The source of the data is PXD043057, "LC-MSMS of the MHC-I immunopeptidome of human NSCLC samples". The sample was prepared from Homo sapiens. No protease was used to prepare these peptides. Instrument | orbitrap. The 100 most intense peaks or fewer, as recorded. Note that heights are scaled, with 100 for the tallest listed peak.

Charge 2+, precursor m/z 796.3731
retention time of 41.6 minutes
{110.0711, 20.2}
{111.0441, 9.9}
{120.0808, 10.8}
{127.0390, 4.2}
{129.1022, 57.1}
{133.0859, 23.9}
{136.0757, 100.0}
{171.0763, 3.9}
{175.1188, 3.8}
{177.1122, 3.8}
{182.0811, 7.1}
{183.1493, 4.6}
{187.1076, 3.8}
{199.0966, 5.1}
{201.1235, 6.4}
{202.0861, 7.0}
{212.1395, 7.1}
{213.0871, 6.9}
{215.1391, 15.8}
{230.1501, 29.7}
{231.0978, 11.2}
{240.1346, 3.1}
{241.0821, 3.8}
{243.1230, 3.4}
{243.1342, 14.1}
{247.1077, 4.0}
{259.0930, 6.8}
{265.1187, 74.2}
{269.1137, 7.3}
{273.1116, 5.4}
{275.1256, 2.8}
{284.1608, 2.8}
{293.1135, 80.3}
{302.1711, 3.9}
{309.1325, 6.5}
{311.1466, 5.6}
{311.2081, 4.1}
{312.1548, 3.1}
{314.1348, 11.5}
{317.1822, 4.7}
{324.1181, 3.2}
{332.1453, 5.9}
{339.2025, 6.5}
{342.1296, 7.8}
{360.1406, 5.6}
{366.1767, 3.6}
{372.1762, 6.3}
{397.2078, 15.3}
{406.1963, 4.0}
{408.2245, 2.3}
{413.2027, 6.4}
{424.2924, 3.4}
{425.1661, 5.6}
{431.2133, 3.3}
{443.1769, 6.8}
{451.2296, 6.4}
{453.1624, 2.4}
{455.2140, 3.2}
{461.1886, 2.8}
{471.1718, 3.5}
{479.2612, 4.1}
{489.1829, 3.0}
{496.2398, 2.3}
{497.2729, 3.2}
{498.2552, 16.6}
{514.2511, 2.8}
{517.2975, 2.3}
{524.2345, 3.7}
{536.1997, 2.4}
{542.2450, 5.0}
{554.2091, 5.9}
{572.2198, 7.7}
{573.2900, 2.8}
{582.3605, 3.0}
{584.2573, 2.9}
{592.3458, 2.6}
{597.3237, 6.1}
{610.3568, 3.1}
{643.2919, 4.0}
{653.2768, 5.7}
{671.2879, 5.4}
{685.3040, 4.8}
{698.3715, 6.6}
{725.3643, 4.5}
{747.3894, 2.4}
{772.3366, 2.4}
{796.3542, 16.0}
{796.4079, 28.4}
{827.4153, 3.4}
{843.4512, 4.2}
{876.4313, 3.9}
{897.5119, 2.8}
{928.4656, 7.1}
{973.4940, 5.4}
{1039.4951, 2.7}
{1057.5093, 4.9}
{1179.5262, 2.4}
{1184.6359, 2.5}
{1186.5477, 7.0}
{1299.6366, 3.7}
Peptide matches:
1) YEIEETETVTKSY | 0.99
Modified residues: none | Elemental formula: C70H106N14O28 | Calculated mass: 1590.7301 Da | Explained intensity: 56% | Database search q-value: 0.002 | Protein: Caldesmon (CALD1, Q05682) | Residues: 160-172 | Taxon: Homo sapiens | Measured neutral mass: 1590.732 Da
Annotation: 136.0757 (imm Y); 182.0811 (y1); 201.1235 (int TV); 212.1395 (int TK-H2O); 213.0871 (int ET-H2O); 215.1391 (int EI-CO); 230.1501 (int TK); 231.0978 (int ET); 241.0821 (int EE-H2O); 243.1342 (int EI); 259.0930 (int EE); 265.1187 (a2); 269.1137 (y2); 284.1608 (int TVT-H2O); 293.1135 (b2); 302.1711 (int TVT); 314.1348 (int TET-H2O); 317.1822 (int TKS); 332.1453 (int TET); 342.1296 (int EET-H2O); 360.1406 (int EET); 372.1762 (int EIE); 397.2078 (y3); 406.1963 (b3); 431.2133 (int TETV); 461.1886 (int ETET); 489.1829 (int EETE); 498.2552 (y4); 597.3237 (y5); 698.3715 (y6); 827.4153 (y7); 928.4656 (y8); 1039.4951 (y9-H2O); 1057.5093 (y9); 1186.5477 (y10); 1299.6366 (y11)